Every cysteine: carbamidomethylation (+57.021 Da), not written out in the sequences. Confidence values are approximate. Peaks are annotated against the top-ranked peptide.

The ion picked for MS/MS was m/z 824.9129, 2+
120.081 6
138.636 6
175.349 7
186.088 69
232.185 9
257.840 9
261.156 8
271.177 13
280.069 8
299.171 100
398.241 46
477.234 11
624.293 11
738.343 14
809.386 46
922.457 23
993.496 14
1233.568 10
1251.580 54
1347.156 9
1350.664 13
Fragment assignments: F immonium 120.081, b2 186.088, y2 261.156, a3 271.177, b3 299.171, b4 398.241, y4 477.234, y5 624.293, y6 738.343, y7 809.386, y8 922.457, y9 993.496, y11-H2O 1233.568, y11 1251.580, y12 1350.664
Assignment: (+43.01)-AALVEEAIANFDTNK
P(correct): 90%
Alternative assignments: -
Share of listed intensity explained: 90% | Backbone bonds with an ion: 10 of 14 | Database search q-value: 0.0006

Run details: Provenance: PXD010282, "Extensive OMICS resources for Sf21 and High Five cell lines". Organisms in this study: Spodoptera frugiperda and Trichoplusia ni. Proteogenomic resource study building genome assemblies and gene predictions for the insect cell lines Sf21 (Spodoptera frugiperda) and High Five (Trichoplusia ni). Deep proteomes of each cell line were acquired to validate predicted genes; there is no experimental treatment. Sample details: strain: High Five; material: cells; extract: tryptic peptides, high pH reversed-phase prefractionated; method: MaxQuant Andromeda peak list, HCD FTMS. Protease: trypsin. Charge deconvolution was applied to those fragments whose charge was readable.